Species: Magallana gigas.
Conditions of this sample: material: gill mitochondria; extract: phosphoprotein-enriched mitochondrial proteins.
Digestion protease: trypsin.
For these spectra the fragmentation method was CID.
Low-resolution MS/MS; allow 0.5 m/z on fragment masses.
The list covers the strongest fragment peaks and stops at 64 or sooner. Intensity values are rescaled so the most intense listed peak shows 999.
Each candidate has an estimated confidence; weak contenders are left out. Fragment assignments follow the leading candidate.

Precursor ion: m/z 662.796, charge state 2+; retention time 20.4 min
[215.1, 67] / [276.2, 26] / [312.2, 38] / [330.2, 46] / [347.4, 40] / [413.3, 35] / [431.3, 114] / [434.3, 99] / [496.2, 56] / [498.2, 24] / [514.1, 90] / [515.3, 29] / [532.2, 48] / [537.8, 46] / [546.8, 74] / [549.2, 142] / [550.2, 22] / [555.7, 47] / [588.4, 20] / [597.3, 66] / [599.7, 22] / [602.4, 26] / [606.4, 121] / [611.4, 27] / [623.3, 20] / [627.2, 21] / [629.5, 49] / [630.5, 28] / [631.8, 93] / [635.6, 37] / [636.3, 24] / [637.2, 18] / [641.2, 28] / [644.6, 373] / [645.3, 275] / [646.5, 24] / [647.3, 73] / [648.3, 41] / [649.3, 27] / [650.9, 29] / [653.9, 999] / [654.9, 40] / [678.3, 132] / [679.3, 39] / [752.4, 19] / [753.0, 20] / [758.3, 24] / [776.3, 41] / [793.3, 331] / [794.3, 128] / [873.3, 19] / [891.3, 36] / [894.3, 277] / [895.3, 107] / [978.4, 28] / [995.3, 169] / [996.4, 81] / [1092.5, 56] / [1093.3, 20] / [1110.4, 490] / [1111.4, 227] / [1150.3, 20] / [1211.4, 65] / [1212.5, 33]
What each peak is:
  276.2 y2+ +TR
  434.3 y4+ +SA
  549.2 y5+ +D
  678.3 y6+ +E
  793.3 y7+ +D
  894.3 y8+ +T
  995.3 y9+ +T
  498.2 y9++
  1110.4 y10+ +D
  555.7 y10++
  1211.4 y11+ +T
  606.4 y11++
  215.1 b2+ +IT
  431.3 b4+ +DT
  647.3 b6+ +TD
  891.3 b8+ +ED
  1150.3 b11+ +SAT
  1092.5 y10-H2O+
  312.2 b3-H2O+
  413.3 b4-H2O+
  514.1 b5-H2O+
  758.3 b7-H2O+
  873.3 b8-H2O+
  653.9 precursor-H2O++
  515.3 b5-H2O+ 13C
  550.2 y5+ 13C
  648.3 b6+ 13C
  679.3 y6+ 13C
  794.3 y7+ 13C
  895.3 y8+ 13C
  996.4 y9+ 13C
  1111.4 y10+ 13C
  1212.5 y11+ 13C
Matches:
#1 ITDTTDEDSATR | 0.99
Mods: none
Calculated monoisotopic mass: 1323.5790 Da
Share of listed intensity explained: 71%
Bonds covered: 10 of 11
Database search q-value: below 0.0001
Residues whose order the peaks leave open: S9-A10